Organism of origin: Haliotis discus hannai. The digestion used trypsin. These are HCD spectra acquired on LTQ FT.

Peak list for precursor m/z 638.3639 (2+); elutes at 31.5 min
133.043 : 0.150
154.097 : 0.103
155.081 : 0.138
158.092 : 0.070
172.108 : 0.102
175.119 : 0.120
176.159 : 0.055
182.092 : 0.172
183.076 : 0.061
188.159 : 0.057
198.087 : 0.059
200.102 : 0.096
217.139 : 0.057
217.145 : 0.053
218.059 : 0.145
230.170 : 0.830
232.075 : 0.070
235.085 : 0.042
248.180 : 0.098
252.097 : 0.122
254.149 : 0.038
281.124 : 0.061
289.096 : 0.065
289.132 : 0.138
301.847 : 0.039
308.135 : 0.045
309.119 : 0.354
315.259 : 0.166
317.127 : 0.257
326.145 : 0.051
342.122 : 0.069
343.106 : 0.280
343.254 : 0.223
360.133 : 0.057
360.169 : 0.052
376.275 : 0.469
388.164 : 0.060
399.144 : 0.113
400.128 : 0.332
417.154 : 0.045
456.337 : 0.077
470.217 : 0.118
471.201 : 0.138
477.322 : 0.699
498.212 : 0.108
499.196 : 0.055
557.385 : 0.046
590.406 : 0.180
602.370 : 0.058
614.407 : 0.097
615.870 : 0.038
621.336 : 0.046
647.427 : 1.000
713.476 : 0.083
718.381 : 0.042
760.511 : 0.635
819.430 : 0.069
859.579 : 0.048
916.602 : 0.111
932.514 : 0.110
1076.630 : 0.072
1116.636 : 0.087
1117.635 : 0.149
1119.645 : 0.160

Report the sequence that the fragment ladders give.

The precursor has m/z 638.3639 and charge 2+, which gives a neutral mass of 1274.713 Da.

y-ion ladder, read starting at the C-terminus, from H2O plus a proton (19.018):
y1 376.275: +357.257 = K(+229.16)
y2 477.322: +101.047 = T
y3 590.406: +113.084 = L/I
y4 647.427: +57.021 = G
y5 760.511: +113.084 = L/I
y6 859.579: +99.068 = V
y7 916.602: +57.023 = G
y8 1076.630: +160.028 = C(+57.02)
Delta mass, final y ion to intact peptide (MH+): 199.09 = possibly A + Q (order not shown)

b series, reading in from the N-terminus, initial value a proton (1.007):
b2 200.102: +199.095 = possibly A + Q (order not shown)
b3 360.133: +160.031 = C(+57.02)
b4 417.154: +57.021 = G

That gives [199.095 Da]C[Carbamidomethyl]GVLGLTK[TMT6plex]; these steps do not settle the rest. Each L may be isoleucine.

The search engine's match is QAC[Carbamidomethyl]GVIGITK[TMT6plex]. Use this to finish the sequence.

Gap 199.095 -> QA (199.096)
Whole peptide: calculated 1274.722 Da, measured 1274.713.

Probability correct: 0.90
Annotation: y4 647.427, intact tag 230.170, y2 477.322, y5 760.511, y1 376.275, b4-NH3 400.128, b3-NH3 343.106, internal-C[Carbamidomethyl]GV 317.127, y3 590.406, b2-H2O 182.092, immonium C(cam) 133.043, internal-C[Carbamidomethyl]G 218.059, b4-H2O 399.144, y7 916.602, b5-H2O 498.212, a2 172.108, b2 200.102, y8 1076.630, internal-AC[Carbamidomethyl] 232.075, b3-H2O 342.122, internal-AC[Carbamidomethyl]G 289.096, b2-NH3 183.076, internal-AC[Carbamidomethyl]GV 388.164, b3 360.133, b5-NH3 499.196, y6 859.579, b4 417.154